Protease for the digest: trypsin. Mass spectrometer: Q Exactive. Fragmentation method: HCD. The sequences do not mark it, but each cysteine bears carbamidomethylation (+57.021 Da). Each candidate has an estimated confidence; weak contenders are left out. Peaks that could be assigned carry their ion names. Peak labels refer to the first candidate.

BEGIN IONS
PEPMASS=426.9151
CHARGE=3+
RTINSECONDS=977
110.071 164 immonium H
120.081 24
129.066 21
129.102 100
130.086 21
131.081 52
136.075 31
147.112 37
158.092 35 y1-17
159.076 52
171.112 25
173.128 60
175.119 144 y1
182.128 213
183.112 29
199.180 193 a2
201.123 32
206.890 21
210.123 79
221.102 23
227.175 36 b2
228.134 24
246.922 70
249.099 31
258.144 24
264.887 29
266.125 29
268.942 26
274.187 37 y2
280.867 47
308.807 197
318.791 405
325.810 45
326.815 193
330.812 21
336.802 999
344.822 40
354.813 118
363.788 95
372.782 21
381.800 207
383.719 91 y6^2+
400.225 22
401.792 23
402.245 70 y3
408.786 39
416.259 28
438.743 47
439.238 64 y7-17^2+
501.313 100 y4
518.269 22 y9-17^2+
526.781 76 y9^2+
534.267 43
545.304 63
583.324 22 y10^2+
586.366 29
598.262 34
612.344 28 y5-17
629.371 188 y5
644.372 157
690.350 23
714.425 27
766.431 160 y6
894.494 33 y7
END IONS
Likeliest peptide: LLSAQHQVQVR (confident, 99%)
Theoretical neutral mass: 1277.7204 Da
Explained intensity: 27%
Backbone bonds with an ion: 9 of 10
Order not shown by the fragments: S3-A4